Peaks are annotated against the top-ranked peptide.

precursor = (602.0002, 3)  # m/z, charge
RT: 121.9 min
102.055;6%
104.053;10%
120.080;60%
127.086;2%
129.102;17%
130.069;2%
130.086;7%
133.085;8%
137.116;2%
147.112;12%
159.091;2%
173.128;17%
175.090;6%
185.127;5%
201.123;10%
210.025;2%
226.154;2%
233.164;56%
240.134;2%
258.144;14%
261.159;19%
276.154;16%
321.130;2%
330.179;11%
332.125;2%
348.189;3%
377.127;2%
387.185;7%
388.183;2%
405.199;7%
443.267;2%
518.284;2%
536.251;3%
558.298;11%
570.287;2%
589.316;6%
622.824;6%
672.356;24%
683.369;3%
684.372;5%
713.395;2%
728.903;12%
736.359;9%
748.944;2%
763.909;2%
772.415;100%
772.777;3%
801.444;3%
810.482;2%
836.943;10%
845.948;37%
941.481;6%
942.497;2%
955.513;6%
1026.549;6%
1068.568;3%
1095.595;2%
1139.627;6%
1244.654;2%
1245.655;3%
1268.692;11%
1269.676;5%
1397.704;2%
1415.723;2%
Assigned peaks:
147.11	y1 +K
276.15	y2 +E
405.20	y3 +E
518.28	y4 +L
589.32	y5 +A
558.30	y9++
1244.65	y10 +E
622.82	y10++
672.36	y11++ +V
728.90	y12++ +I
772.42	y13++ +S
845.95	y14++ +F
261.16	b2 +IF
348.19	b3 +S
129.10	y1-H2O
130.09	y1-NH3
258.14	y2-H2O
130.07	y2-NH3++
387.19	y3-H2O
763.91	y13-NH3++
836.94	y14-H2O++
330.18	b3-H2O
443.27	b4-H2O
1268.69	b11-H2O
1269.68	b11-NH3
233.16	a2
173.13	int(SI-CO)
185.13	int(AL)
201.12	int(SI)
102.06	imm. E
120.08	imm. F
1245.66	y10 M+1
Sequence: IFSIVEQRLEALEEK
Est. probability: 99%
Could also be: none
PTMs: none
Molecular formula: C81H134N20O26
Share of listed intensity explained: 82%
Backbone bonds with an ion: 11 of 14
From protein: Histidine--tRNA ligase, cytoplasmic (HARS1, P12081)
Location: 389-403
Neutral mass: 1802.979 Da
Residues whose order the peaks leave open: Q7-E10

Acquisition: Derived from Homo sapiens. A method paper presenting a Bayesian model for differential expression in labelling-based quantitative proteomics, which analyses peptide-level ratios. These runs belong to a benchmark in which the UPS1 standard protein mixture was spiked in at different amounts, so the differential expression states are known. Sample conditions: material: UPS1 protein standard spike-in; dose: 300 fmol UPS1; method: Q Exactive shotgun LC-MS/MS. Enzymatic digestion was performed using trypsin. Fragmentation technique: HCD.